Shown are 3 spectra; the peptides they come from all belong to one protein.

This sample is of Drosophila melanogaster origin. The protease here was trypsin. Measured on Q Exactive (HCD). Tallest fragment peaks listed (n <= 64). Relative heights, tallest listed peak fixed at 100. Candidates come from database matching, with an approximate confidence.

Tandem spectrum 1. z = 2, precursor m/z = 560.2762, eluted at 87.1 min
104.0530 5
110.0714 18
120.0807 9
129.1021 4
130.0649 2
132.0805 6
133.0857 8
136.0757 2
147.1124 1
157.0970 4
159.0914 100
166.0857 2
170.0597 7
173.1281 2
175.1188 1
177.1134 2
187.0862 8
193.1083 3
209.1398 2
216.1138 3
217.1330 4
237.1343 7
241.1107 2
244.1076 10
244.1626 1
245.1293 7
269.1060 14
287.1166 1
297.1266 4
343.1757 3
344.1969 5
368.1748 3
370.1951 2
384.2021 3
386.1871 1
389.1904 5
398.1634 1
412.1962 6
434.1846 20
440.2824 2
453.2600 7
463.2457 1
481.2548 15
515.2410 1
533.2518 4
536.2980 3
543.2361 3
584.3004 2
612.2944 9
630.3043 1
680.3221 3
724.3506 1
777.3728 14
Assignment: VGWPFVHMF (confidence 99%)
Peak identities:
104.0530 5 imm(M)
110.0714 18 imm(H)
120.0807 9 imm(F)
129.1021 4 a2+
130.0649 2 n/a
132.0805 6 n/a
133.0857 8 n/a
136.0757 2 n/a
147.1124 1 n/a
157.0970 4 b2+
159.0914 100 imm(W)
166.0857 2 y1+
170.0597 7 n/a
173.1281 2 n/a
175.1188 1 n/a
177.1134 2 n/a
187.0862 8 n/a
193.1083 3 n/a
209.1398 2 internal VH-CO
216.1138 3 internal GW-CO
217.1330 4 internal PF-CO
237.1343 7 internal VH
241.1107 2 internal HM-CO
244.1076 10 internal GW
244.1626 1 n/a
245.1293 7 internal PF
269.1060 14 internal HM
287.1166 1 n/a
297.1266 4 y2+
343.1757 3 b3+
344.1969 5 internal PFV
368.1748 3 internal VHM
370.1951 2 n/a
384.2021 3 internal FVH
386.1871 1 n/a
389.1904 5 y6++
398.1634 1 n/a
412.1962 6 n/a
434.1846 20 y3+
440.2824 2 n/a
453.2600 7 n/a
463.2457 1 n/a
481.2548 15 internal PFVH
515.2410 1 y4-H2O+
533.2518 4 y4+
536.2980 3 n/a
543.2361 3 n/a
584.3004 2 n/a
612.2944 9 internal PFVHM
630.3043 1 n/a
680.3221 3 y5+
724.3506 1 n/a
777.3728 14 y6+

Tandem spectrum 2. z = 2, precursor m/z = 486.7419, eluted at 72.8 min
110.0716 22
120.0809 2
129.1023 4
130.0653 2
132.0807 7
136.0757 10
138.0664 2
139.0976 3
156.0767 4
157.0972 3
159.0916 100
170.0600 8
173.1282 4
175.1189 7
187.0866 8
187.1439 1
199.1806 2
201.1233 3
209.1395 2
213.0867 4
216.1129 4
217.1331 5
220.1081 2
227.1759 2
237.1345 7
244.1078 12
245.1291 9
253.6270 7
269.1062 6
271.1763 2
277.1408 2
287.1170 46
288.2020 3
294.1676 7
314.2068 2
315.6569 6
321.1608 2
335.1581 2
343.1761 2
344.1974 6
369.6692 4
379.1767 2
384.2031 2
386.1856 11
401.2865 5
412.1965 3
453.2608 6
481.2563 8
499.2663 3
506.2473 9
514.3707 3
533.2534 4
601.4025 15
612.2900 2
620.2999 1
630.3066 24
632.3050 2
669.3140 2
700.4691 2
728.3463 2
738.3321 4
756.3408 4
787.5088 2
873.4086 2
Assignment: VGWPFVHM (confidence 99%)
Peak identities:
110.0716 22 imm(H)
120.0809 2 imm(F)
129.1023 4 a2+
130.0653 2 n/a
132.0807 7 n/a
136.0757 10 n/a
138.0664 2 n/a
139.0976 3 n/a
156.0767 4 n/a
157.0972 3 b2+
159.0916 100 imm(W)
170.0600 8 n/a
173.1282 4 n/a
175.1189 7 n/a
187.0866 8 n/a
187.1439 1 n/a
199.1806 2 n/a
201.1233 3 n/a
209.1395 2 internal VH-CO
213.0867 4 n/a
216.1129 4 internal GW-CO
217.1331 5 internal PF-CO
220.1081 2 n/a
227.1759 2 n/a
237.1345 7 internal VH
244.1078 12 internal GW
245.1291 9 internal PF
253.6270 7 n/a
269.1062 6 y2-H2O+
271.1763 2 n/a
277.1408 2 n/a
287.1170 46 y2+
288.2020 3 n/a
294.1676 7 n/a
314.2068 2 n/a
315.6569 6 y5++
321.1608 2 n/a
335.1581 2 n/a
343.1761 2 b3+
344.1974 6 internal PFV
369.6692 4 n/a
379.1767 2 n/a
384.2031 2 internal FVH
386.1856 11 y3+
401.2865 5 n/a
412.1965 3 n/a
453.2608 6 n/a
481.2563 8 internal PFVH
499.2663 3 n/a
506.2473 9 n/a
514.3707 3 n/a
533.2534 4 y4+
601.4025 15 n/a
612.2900 2 n/a
620.2999 1 n/a
630.3066 24 y5+
632.3050 2 n/a
669.3140 2 n/a
700.4691 2 n/a
728.3463 2 n/a
738.3321 4 n/a
756.3408 4 n/a
787.5088 2 n/a
873.4086 2 y7+

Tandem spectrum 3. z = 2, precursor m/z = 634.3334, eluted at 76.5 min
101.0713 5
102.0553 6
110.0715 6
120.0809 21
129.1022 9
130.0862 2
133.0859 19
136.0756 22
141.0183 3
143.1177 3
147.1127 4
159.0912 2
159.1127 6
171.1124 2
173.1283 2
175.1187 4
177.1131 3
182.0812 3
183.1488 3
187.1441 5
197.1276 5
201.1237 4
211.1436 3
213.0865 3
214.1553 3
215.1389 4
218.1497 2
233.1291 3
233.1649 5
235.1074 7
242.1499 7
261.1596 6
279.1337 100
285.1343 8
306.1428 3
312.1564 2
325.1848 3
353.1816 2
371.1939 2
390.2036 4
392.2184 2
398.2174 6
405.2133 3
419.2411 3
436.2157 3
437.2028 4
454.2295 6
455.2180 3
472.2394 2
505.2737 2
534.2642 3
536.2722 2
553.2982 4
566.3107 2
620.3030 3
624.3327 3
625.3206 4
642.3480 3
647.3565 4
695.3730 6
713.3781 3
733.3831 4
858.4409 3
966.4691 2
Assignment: QIETVAAYLPY (confidence 99%)
Peak identities:
101.0713 5 a1+
102.0553 6 imm(E)
110.0715 6 n/a
120.0809 21 n/a
129.1022 9 n/a
130.0862 2 n/a
133.0859 19 n/a
136.0756 22 imm(Y)
141.0183 3 n/a
143.1177 3 internal VA-CO
147.1127 4 n/a
159.0912 2 n/a
159.1127 6 n/a
171.1124 2 internal VA
173.1283 2 internal TV-CO
175.1187 4 n/a
177.1131 3 n/a
182.0812 3 y1+
183.1488 3 internal LP-CO
187.1441 5 n/a
197.1276 5 n/a
201.1237 4 internal TV
211.1436 3 internal LP
213.0865 3 n/a
214.1553 3 a2+
215.1389 4 n/a
218.1497 2 n/a
233.1291 3 n/a
233.1649 5 n/a
235.1074 7 internal AY
242.1499 7 b2+
261.1596 6 n/a
279.1337 100 y2+
285.1343 8 n/a
306.1428 3 internal AAY
312.1564 2 n/a
325.1848 3 n/a
353.1816 2 b3-H2O+
371.1939 2 b3+
390.2036 4 n/a
392.2184 2 y3+
398.2174 6 n/a
405.2133 3 internal VAAY
419.2411 3 n/a
436.2157 3 n/a
437.2028 4 n/a
454.2295 6 b4-H2O+
455.2180 3 b4-NH3+
472.2394 2 b4+
505.2737 2 n/a
534.2642 3 n/a
536.2722 2 n/a
553.2982 4 b5-H2O+
566.3107 2 n/a
620.3030 3 n/a
624.3327 3 b6-H2O+
625.3206 4 parent-H2O++
642.3480 3 b6+
647.3565 4 n/a
695.3730 6 b7-H2O+
713.3781 3 b7+
733.3831 4 n/a
858.4409 3 b8-H2O+
966.4691 2 n/a

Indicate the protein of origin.
Purple acid phosphatase (Dmel\CG1637, X2JB52).

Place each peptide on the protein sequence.
QIETVAAYLPY (207-217), VGWPFVHM (328-335), VGWPFVHMF (328-336).

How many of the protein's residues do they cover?
Residues covered: 20; residues in the protein: 459; coverage: 4%.